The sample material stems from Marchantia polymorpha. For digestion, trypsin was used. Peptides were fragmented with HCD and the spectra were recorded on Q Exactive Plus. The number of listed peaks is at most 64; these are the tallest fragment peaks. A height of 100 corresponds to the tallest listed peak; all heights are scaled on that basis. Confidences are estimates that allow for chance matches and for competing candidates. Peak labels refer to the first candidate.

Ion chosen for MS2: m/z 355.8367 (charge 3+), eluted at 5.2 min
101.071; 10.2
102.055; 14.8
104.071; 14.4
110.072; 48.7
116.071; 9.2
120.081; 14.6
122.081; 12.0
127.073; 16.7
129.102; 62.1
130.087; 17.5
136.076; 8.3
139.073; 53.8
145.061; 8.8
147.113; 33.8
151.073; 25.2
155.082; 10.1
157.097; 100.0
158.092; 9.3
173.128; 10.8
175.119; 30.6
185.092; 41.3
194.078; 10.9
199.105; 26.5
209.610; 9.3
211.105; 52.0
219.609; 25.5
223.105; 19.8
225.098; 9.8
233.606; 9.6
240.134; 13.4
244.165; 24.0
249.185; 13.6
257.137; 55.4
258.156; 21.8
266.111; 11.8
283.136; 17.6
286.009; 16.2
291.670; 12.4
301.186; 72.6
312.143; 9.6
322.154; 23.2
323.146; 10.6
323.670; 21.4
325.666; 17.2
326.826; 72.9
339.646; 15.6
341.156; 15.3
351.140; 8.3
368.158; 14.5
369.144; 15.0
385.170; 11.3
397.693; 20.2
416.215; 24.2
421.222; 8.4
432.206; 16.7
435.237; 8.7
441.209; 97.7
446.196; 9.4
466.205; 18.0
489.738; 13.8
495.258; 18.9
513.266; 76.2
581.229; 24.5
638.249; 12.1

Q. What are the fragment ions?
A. a2 = 157.097; y9++ = 441.209; y5 = 513.266; y10+++ = 326.826; y3 = 301.186; y1-H2O = 129.102; y5++ = 257.137; immonium H = 110.072; b2 = 185.092; y1 = 147.113; y4 = 416.215; y2 = 244.165; y8++ = 397.693; int. PSGSH = 466.205; y1-NH3 = 130.087; y6++ = 325.666; y9-H2O++ = 432.206; y10++ = 489.738; int. GP = 155.082; int. SH = 225.098; int. SG = 145.061

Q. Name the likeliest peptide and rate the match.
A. SPSGSHPN(deam)GPK
Certainty: confident, 99%
Close rivals: none found